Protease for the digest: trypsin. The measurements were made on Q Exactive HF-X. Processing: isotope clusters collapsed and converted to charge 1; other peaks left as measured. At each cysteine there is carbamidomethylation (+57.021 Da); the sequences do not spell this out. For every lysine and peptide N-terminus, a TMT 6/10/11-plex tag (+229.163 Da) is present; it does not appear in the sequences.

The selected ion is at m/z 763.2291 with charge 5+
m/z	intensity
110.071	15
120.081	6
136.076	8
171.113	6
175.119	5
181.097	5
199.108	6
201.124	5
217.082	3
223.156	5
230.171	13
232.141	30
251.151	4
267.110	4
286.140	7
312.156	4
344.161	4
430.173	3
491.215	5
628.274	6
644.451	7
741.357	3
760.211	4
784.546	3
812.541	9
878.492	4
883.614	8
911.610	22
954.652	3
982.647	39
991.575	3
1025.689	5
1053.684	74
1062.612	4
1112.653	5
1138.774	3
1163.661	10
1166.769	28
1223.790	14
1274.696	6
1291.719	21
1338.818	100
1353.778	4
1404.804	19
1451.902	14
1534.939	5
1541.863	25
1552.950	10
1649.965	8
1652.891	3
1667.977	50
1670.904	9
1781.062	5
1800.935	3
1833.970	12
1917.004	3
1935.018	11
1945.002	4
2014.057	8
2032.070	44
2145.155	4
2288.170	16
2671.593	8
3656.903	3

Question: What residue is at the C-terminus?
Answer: It is arginine (R).

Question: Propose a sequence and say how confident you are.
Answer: GKPAVAALGDLTDLPTYEHIQTALSSKDGR
Est. probability: 99%

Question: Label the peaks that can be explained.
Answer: {"175.119": "y1", "232.141": "y2", "878.492": "y6", "991.575": "y7", "1062.612": "y8", "1163.661": "y9", "1291.719": "y10", "1404.804": "y11", "1541.863": "y12", "1670.904": "y13", "1833.970": "y14", "1935.018": "y15", "2032.070": "y16", "2145.155": "y17", "644.451": "b2", "812.541": "b4", "911.610": "b5", "982.647": "b6", "1053.684": "b7", "1166.769": "b8", "1223.790": "b9", "1338.818": "b10", "1451.902": "b11", "1552.950": "b12", "1667.977": "b13", "1781.062": "b14", "1274.696": "y10-NH3", "1652.891": "y13-H2O", "1917.004": "y15-H2O", "2014.057": "y16-H2O", "1534.939": "b12-H2O", "1649.965": "b13-H2O", "784.546": "a4", "883.614": "a5", "954.652": "a6", "1025.689": "a7", "1138.774": "a8", "171.113": "internal AV", "181.097": "internal PT-H2O", "199.108": "internal PT", "201.124": "internal LS", "217.082": "internal TD", "223.156": "internal HI-CO", "251.151": "internal HI", "267.110": "internal EH", "286.140": "internal LGD", "430.173": "internal YEH", "491.215": "internal PTYE", "628.274": "internal PTYEH", "741.357": "internal PTYEHI", "110.071": "immonium H", "136.076": "immonium Y", "230.171": "whole tag"}

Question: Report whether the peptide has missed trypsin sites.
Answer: Number missed: 1, directly after K27.

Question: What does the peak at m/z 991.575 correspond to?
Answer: The ion at m/z 991.575 is y7, corresponding to the last 7 residues (LSSKDGR), charge 1+.

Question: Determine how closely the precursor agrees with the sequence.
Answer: Referenced to the computed m/z of 763.2290, the error is +0.1 ppm.

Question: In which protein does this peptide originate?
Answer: Mitochondrial-processing peptidase subunit alpha (PMPCA, Q10713), residues 487 to 516.